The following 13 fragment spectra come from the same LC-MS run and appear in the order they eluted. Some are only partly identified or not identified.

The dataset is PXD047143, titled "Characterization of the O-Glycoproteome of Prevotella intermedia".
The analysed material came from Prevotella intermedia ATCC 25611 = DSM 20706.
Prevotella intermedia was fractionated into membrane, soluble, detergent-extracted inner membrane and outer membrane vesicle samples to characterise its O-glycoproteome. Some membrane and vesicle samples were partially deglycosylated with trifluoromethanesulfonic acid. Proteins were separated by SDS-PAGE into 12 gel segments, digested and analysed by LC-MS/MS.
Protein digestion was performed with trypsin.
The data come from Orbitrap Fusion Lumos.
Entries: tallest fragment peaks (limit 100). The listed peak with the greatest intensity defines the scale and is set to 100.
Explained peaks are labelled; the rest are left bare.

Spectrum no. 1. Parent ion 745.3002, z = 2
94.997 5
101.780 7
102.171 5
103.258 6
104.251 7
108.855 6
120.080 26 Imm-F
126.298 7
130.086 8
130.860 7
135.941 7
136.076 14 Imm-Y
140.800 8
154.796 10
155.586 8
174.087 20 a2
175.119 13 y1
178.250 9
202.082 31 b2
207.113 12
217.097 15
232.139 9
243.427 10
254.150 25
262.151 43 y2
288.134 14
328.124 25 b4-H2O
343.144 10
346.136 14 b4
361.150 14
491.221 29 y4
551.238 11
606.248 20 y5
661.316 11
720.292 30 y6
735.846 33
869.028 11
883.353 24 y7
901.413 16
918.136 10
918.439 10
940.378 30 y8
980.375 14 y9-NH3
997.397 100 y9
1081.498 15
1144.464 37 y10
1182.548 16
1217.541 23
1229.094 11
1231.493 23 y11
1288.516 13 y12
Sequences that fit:
- NSGSFGGYNN[+0.9840]NDSR [95%]

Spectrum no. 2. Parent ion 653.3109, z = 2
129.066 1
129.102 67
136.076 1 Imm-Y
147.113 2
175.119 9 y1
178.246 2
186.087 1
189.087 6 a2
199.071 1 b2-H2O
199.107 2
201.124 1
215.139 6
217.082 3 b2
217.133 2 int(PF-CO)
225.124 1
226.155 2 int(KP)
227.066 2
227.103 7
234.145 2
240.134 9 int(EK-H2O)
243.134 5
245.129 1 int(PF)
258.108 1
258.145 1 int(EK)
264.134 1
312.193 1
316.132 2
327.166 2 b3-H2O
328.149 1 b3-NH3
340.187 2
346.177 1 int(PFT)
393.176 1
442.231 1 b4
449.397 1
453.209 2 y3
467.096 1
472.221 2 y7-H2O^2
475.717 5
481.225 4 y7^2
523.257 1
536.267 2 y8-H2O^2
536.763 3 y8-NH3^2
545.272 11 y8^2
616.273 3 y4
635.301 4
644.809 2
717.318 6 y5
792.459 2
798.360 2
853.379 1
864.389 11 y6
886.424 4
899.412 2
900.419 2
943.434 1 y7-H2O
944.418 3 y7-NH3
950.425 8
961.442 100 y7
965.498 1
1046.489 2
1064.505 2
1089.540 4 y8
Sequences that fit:
- SEKPFTYYDR [99%]

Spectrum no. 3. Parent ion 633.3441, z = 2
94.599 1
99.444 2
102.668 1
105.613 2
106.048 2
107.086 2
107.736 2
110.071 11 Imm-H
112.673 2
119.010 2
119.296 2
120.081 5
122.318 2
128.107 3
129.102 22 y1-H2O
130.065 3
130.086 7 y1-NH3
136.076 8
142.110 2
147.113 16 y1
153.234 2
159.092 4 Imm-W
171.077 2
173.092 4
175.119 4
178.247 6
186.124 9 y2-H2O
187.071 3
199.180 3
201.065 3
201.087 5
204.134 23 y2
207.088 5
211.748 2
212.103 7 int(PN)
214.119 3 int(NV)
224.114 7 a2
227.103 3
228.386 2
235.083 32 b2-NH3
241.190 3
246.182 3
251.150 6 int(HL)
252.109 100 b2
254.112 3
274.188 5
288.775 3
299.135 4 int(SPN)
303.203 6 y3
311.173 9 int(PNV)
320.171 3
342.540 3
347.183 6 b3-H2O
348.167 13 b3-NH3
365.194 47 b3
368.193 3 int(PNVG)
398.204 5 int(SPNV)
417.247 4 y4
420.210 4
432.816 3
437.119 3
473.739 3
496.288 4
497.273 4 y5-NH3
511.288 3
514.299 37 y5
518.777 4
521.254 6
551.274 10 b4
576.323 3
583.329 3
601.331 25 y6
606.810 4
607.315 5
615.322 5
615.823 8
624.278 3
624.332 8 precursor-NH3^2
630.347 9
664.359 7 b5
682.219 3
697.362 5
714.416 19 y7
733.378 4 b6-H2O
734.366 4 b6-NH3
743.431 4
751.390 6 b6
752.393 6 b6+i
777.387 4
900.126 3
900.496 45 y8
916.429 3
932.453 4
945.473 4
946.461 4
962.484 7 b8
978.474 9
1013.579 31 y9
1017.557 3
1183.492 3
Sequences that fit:
- NHLWLSPNVGK via the M+1 peak [99%]

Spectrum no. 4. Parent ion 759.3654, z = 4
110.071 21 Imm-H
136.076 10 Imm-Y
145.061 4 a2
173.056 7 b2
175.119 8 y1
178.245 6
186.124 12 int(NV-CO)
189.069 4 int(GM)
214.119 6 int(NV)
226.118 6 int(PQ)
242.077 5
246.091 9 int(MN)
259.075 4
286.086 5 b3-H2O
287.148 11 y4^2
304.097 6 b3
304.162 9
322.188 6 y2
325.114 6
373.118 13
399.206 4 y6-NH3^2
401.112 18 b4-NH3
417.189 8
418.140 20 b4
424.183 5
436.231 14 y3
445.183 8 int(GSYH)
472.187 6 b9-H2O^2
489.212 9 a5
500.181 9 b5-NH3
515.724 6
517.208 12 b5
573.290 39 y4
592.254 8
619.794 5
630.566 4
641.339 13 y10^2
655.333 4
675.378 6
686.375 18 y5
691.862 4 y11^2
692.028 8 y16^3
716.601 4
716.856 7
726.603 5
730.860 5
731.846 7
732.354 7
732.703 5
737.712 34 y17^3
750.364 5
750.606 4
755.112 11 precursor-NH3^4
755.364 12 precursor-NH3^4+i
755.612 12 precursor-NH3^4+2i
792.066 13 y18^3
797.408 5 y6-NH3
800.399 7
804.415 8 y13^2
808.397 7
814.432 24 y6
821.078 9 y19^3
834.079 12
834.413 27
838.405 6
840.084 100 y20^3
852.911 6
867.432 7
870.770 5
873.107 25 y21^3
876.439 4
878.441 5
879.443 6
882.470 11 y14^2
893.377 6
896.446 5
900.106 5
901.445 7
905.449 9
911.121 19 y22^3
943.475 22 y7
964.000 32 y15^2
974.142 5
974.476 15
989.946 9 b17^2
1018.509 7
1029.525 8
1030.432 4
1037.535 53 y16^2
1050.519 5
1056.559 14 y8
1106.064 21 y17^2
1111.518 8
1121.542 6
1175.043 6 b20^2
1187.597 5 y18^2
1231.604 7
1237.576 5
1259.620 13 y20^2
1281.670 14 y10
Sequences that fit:
- N[+0.9840]GMNVGSYHFYRPQTPQLEQLHNFR [95%]

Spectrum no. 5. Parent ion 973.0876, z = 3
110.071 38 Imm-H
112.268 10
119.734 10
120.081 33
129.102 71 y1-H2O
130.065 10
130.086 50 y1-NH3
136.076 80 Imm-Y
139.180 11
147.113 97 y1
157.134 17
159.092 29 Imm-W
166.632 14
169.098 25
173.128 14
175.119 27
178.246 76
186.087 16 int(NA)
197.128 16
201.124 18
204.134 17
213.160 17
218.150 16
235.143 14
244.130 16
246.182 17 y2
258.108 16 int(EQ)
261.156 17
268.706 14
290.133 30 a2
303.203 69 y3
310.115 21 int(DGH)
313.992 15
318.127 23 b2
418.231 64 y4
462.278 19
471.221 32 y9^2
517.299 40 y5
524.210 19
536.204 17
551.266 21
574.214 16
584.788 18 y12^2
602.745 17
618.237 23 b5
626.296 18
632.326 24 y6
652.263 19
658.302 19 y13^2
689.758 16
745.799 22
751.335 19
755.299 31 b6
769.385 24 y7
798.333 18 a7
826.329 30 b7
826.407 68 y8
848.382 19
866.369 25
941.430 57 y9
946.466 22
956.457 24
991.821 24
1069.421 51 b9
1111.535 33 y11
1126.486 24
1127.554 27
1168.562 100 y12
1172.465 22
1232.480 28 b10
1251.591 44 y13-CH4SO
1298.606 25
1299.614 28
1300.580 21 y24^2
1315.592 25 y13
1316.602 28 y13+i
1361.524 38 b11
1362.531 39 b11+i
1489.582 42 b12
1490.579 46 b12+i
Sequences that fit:
- MWDNAHAQDYEQIM[+15.9949]GGIDGHDVN[+0.9840]GVK [99%]

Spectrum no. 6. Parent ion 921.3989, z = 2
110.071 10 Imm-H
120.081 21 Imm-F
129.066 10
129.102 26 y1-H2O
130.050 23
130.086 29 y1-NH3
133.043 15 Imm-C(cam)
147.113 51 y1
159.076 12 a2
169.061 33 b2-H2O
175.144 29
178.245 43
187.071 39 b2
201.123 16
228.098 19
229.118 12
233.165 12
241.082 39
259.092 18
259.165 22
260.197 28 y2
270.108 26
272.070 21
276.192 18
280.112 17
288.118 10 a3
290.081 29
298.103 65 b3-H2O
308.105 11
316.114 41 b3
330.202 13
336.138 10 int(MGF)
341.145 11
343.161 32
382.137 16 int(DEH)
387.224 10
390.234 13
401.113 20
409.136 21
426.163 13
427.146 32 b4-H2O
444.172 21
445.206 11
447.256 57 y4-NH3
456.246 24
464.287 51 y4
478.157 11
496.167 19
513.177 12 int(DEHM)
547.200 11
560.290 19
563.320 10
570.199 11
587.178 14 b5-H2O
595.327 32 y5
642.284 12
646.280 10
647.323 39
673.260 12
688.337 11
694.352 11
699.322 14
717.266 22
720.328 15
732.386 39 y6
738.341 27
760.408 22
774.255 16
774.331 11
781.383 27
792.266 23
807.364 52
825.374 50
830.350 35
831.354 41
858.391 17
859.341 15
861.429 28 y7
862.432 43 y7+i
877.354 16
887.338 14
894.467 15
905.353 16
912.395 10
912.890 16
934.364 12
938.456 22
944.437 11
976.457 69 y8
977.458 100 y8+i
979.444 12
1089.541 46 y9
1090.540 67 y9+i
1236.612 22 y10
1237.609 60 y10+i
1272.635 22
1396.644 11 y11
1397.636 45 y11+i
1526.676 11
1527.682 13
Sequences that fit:
- EGEEC[+57.0215]FIDEHMGFIK via the M+1 peak [99%]

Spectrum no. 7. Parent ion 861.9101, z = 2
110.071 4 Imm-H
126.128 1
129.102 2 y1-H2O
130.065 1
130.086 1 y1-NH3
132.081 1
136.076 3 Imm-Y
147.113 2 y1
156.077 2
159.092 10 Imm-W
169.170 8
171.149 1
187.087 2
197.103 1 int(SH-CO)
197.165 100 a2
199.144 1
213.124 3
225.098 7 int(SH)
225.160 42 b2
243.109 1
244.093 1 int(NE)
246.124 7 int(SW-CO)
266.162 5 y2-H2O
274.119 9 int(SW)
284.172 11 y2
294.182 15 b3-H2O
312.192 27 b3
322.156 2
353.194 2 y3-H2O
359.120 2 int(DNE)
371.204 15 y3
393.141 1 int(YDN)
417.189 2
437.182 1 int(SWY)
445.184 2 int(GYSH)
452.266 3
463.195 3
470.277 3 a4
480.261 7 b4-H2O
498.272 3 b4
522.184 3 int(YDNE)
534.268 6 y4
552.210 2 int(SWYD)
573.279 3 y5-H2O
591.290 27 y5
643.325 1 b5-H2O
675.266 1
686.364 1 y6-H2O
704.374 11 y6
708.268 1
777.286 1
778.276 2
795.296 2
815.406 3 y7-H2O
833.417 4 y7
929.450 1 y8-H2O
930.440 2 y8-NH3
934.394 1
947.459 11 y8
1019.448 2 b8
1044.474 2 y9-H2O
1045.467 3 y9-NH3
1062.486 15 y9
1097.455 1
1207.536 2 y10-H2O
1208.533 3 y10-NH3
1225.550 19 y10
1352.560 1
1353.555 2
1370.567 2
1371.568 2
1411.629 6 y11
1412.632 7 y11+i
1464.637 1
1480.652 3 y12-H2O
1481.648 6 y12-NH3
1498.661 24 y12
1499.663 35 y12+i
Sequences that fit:
- [+26.0157]-VVSWYDNEIGYSHK [75%]

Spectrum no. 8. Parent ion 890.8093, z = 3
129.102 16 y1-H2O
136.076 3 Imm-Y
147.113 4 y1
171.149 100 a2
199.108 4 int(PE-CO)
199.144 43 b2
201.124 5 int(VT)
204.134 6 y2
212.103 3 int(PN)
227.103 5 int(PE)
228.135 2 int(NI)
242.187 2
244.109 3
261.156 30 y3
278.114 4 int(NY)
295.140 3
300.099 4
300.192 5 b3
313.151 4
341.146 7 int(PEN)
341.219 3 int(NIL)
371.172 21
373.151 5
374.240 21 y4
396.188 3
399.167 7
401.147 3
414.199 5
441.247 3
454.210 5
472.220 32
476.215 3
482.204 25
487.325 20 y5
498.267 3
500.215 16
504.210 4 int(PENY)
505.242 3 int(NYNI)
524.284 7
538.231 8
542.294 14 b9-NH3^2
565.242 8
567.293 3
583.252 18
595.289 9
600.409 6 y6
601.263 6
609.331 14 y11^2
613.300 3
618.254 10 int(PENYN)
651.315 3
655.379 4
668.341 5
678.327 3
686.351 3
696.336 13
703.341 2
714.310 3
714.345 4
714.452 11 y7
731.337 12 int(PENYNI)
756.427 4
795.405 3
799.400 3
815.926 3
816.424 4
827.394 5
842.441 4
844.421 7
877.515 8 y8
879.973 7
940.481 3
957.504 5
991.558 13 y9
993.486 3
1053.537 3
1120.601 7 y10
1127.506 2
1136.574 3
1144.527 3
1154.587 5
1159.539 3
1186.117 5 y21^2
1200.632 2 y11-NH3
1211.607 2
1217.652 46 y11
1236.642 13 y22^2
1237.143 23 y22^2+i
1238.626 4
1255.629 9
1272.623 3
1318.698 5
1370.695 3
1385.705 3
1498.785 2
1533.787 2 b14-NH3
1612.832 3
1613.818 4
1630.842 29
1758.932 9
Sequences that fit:
- VVTDWVTIK[+58.0055]PNAAPENYNILIGGK [65%]

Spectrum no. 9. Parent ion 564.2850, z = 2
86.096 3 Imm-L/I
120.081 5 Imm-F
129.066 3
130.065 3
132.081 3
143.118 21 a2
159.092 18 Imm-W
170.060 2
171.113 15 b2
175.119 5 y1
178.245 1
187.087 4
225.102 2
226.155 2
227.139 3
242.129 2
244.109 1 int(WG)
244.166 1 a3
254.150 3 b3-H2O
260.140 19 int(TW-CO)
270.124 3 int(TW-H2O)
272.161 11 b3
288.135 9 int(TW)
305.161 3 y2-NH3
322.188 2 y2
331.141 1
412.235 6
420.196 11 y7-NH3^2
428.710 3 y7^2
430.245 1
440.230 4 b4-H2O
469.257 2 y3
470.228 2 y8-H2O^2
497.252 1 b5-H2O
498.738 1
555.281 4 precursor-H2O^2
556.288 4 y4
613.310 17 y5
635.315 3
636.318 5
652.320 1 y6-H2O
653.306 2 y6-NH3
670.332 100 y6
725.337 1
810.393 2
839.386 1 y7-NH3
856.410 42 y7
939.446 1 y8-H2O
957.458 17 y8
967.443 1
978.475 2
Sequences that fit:
- GLTWGGSFFR [99%]

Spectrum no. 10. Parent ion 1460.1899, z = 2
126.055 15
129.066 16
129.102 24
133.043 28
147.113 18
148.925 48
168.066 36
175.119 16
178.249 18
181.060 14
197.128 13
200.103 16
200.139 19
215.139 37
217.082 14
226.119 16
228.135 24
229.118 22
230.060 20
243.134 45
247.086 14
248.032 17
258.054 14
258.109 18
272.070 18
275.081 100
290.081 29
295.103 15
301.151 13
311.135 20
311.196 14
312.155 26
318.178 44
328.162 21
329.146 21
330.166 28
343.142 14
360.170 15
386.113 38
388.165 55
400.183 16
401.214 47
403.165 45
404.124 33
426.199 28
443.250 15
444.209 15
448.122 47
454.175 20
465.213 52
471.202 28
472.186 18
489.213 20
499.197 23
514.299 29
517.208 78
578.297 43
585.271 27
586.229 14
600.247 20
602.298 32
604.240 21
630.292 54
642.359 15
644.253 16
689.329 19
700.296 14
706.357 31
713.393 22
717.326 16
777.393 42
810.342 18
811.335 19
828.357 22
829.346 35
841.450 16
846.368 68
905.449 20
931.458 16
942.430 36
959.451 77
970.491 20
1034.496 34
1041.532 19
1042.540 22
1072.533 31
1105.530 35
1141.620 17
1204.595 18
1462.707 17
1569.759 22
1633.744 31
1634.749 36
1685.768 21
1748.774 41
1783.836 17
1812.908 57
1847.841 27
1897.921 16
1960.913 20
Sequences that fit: none found

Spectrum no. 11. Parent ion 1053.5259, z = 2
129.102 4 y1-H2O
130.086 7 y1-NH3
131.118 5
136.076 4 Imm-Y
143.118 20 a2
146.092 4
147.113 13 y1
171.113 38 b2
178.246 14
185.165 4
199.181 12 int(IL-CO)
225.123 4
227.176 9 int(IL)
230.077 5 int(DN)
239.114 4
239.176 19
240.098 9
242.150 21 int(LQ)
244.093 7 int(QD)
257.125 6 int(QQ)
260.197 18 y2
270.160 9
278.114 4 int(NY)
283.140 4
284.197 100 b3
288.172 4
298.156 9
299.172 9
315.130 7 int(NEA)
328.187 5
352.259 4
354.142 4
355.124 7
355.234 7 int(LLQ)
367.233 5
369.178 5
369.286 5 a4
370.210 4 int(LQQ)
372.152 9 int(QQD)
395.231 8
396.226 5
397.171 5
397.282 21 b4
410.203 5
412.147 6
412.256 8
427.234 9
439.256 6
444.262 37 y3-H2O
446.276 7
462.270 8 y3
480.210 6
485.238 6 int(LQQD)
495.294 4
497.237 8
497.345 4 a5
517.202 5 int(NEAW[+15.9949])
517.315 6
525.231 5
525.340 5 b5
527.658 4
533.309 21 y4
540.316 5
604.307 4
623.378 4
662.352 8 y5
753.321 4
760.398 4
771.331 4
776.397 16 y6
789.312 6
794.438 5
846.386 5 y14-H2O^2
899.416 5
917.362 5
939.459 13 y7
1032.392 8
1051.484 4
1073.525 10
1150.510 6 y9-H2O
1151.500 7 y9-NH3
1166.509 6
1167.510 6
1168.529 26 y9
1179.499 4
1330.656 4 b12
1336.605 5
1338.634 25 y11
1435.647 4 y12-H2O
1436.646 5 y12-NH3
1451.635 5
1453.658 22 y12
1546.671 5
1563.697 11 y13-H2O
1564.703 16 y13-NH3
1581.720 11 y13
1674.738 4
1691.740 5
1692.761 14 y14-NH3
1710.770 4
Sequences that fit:
- GILLQQDGIDNYNEAW[+15.9949]LK [70%]

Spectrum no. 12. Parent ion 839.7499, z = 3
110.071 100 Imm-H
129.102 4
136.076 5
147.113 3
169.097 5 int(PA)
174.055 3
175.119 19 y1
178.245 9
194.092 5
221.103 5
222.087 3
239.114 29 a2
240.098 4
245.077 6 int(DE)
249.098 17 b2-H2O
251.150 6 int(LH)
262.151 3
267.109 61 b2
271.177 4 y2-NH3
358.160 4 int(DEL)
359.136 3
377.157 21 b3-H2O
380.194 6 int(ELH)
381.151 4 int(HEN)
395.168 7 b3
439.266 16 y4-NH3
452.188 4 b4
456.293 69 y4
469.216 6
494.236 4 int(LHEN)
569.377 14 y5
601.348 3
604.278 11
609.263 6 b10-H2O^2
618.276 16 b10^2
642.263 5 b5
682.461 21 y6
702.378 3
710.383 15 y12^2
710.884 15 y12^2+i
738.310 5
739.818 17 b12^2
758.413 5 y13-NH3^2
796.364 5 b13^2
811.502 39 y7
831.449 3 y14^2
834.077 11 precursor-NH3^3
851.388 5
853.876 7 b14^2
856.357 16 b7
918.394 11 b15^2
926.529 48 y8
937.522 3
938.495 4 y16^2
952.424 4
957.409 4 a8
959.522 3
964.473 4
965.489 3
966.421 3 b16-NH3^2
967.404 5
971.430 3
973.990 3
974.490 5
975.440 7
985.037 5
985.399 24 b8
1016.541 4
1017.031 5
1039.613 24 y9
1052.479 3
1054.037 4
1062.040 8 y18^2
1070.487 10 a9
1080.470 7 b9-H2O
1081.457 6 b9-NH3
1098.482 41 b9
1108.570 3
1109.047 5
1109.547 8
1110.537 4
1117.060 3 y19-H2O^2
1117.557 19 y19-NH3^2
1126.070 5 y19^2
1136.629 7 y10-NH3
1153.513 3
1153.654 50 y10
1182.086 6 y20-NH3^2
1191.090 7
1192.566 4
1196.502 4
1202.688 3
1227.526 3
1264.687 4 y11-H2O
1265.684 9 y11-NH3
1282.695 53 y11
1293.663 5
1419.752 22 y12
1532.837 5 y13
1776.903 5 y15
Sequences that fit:
- HEQGW[+3.9949]VDELHENLDELIPAIR [90%]

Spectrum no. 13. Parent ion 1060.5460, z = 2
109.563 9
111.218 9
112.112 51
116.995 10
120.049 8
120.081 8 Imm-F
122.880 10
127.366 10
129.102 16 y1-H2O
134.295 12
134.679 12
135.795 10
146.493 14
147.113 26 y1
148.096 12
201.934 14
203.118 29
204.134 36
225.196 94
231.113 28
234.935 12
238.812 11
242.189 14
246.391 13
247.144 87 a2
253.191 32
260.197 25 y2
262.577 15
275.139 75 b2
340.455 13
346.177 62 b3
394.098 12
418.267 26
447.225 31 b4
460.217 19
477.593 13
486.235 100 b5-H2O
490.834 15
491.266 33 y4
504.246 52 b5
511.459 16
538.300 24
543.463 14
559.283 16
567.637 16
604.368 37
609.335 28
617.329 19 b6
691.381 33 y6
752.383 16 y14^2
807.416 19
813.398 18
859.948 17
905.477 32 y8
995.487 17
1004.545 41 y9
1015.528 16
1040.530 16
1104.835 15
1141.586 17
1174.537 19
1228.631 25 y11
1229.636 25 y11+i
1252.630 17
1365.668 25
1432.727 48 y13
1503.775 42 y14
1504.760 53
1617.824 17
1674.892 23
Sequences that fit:
- [+26.0157]-TFATGIAGFSHVVDSIC[+57.0215]AIK [90%]